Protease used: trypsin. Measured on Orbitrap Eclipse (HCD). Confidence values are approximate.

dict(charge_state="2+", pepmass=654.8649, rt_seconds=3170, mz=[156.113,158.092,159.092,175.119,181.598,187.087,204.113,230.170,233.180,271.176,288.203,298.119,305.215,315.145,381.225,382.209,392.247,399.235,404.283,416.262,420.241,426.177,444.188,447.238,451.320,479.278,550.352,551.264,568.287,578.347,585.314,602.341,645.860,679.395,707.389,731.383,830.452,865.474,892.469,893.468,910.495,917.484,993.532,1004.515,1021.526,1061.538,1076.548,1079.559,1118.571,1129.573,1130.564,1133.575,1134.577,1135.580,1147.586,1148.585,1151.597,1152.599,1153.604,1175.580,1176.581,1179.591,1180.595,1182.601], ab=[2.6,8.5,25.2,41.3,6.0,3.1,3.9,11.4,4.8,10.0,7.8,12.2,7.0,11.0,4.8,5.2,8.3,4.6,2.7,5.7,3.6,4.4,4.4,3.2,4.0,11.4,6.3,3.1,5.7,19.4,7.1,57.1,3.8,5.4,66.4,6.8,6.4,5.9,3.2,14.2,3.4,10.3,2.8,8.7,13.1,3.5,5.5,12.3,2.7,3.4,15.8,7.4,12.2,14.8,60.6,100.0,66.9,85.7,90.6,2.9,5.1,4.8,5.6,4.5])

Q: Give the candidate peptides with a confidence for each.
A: {"(+304.21)-SSVEWQIR": "99%"}

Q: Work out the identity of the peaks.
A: {"y(1)-NH3": 158.092, "Imm-W": 159.092, "y(1)": 175.119, "y(2)-NH3": 271.176, "y(2)": 288.203, "tag ion": 305.215, "b(1)": 392.247, "y(3)-NH3": 399.235, "y(3)": 416.262, "EWQ-H2O internal": 426.177, "EWQ internal": 444.188, "b(2)": 479.278, "a(3)": 550.352, "b(3)": 578.347, "y(4)-NH3": 585.314, "y(4)": 602.341, "p-H2O(2+)": 645.860, "a(4)": 679.395, "b(4)": 707.389, "y(5)": 731.383, "y(6)": 830.452, "a(5)": 865.474, "b(5)": 893.468, "y(7)": 917.484, "a(6)": 993.532, "b(6)": 1021.526}

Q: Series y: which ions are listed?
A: y1, y2, y3, y4, y5, y6 and y7.